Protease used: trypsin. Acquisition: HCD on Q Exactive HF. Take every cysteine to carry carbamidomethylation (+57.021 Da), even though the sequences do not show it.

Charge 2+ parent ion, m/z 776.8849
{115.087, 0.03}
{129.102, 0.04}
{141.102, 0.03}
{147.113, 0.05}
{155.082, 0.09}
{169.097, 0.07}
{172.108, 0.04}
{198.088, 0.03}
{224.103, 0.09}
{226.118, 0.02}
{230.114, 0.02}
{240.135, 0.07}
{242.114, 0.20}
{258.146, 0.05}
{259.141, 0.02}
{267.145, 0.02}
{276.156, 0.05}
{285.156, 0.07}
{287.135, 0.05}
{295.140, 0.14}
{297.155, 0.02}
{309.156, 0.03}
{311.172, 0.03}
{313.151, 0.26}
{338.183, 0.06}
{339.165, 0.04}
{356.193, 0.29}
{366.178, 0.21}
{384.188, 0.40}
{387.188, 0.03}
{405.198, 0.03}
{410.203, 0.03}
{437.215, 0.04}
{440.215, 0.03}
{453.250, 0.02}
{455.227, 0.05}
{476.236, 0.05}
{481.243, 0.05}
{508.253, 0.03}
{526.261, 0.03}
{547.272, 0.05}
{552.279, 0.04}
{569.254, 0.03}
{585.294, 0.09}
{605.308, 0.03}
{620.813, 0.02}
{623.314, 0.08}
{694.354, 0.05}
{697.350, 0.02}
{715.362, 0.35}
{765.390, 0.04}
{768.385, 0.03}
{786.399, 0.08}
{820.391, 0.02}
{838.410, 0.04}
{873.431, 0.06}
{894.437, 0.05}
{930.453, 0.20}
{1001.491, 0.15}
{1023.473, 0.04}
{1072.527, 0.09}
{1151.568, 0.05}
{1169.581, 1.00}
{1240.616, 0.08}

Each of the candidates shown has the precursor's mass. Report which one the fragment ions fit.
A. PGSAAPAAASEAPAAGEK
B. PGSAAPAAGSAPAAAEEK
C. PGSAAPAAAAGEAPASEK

Candidate B.

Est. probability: 0.99
Annotated peaks: y1-H2O 129.102 | int. AP-CO 141.102 | y1 147.113 | b2 155.082 | int. AP 169.097 | b3-H2O 224.103 | int. SAA 230.114 | int. AAP 240.135 | b3 242.114 | y2-H2O 258.146 | y2 276.156 | a4 285.156 | int. GSAA 287.135 | b4-H2O 295.140 | int. PAAG 297.155 | int. AAPA 311.172 | b4 313.151 | a5 356.193 | b5-H2O 366.178 | b5 384.188 | y3-H2O 387.188 | y3 405.198 | y9++ 437.215 | int. PAAAE 440.215 | int. PAAGSA 455.227 | y4 476.236 | b6 481.243 | y5 547.272 | b7 552.279 | int. PAAAEE 569.254 | y13++ 585.294 | b8-H2O 605.308 | y14++ 620.813 | b8 623.314 | y7-H2O 697.350 | y7 715.362 | y8 786.399 | b11-H2O 820.391 | b11 838.410 | y9 873.431 | y10 930.453 | y11 1001.491 | y12 1072.527 | y13-H2O 1151.568 | y13 1169.581 | y14 1240.616